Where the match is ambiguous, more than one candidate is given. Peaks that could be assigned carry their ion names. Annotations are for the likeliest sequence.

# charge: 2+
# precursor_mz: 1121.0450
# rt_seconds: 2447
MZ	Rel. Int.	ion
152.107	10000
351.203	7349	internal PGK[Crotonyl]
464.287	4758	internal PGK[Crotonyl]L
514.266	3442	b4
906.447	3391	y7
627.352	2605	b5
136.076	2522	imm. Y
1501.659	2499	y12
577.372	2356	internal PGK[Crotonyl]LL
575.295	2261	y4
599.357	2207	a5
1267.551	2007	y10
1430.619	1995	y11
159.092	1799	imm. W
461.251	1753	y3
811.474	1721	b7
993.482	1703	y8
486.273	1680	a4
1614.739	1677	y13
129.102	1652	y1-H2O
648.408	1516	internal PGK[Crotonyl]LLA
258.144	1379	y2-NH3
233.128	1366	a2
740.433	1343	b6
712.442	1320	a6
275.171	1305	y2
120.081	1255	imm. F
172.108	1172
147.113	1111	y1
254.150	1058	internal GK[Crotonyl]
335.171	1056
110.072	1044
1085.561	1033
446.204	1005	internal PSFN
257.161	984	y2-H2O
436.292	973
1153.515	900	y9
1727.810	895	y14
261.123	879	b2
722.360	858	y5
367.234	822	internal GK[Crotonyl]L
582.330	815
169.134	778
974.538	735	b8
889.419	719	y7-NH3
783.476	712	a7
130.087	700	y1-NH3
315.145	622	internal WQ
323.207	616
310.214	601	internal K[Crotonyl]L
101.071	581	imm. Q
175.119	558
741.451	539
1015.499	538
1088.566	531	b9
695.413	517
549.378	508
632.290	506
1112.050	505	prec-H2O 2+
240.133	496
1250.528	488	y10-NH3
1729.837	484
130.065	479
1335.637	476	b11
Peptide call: YPGK[Crotonyl]LLAYNC[Carbamidomethyl]SPSFNWQK
Match confidence: 0.99
Modified residues: crotonylation on K4 and carbamidomethylation on C10
Chemical formula: C105H149N25O28S
Share of listed intensity explained: 77%
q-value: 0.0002
Taxon: Escherichia coli
Residues whose order the peaks leave open: Y1-P2, G3-K4, P12-S13

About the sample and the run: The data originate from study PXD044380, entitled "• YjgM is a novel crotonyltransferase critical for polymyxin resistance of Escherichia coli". Species sampled: Escherichia coli. Sample conditions: material: whole-cell protein; genotype: wild type; extract: crotonyl-lysine peptide enrichment. The protease used was trypsin. Acquisition details: instrument Q Exactive, fragmentation HCD.